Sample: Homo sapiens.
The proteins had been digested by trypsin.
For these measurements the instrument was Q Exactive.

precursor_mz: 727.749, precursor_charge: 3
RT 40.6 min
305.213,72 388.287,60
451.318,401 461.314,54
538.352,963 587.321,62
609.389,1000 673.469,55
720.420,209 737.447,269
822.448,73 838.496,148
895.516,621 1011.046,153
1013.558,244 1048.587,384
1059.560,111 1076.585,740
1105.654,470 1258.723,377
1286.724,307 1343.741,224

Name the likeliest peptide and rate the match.
[TMTpro]-RLVNC[Carbamidomethyl]EPIGTQASK[TMTpro], secure, 99%

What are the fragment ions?
451.318 y1 +K[TMTpro], 538.352 y2 +S, 609.389 y3 +A, 737.447 y4 +Q, 838.496 y5 +T, 895.516 y6 +G, 1105.654 y8 +PI, 461.314 b1 +[TMTpro]-R, 673.469 b3 +LV, 1076.585 b6 +NC[Carbamidomethyl]E, 587.321 b7++ +P, 1286.724 b8 +I, 1343.741 b9 +G, 822.448 b12++ +TQA, 720.420 y4-NH3, 1059.560 b6-NH3, 1048.587 a6, 1258.723 a8, 305.213 intact tag

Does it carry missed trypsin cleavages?
1; cleavage was missed after R1.